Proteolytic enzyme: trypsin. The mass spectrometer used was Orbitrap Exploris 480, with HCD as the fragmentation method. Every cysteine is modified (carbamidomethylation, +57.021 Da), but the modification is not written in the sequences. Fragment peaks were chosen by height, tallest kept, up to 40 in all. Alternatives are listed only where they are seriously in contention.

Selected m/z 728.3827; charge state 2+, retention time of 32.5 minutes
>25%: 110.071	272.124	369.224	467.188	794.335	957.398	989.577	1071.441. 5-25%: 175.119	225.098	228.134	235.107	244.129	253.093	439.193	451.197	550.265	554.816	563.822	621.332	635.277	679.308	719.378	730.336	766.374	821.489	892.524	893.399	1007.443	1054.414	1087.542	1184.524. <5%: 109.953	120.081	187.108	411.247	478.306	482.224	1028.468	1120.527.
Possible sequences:
1) DVDHPAPIIEPPR | 99%
PTMs: none
Elemental formula: C65H102N18O20
Precursor mass error: -0.6 ppm
Intensity explained: 56%
Cleavages seen: 7 of 12
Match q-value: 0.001
Measured neutral mass: 1454.751 Da
Annotation:
175.119 → y1
369.224 → y3
821.489 → y7
411.247 → y7²⁺
892.524 → y8
989.577 → y9
563.822 → y10²⁺
621.332 → y11²⁺
467.188 → b4
635.277 → b6
1087.542 → b10
554.816 → y10-H2O²⁺
187.108 → a2
439.193 → a4
719.378 → p-H2O²⁺
225.098 → int(DH-CO)
253.093 → int(DH)
110.071 → imm. H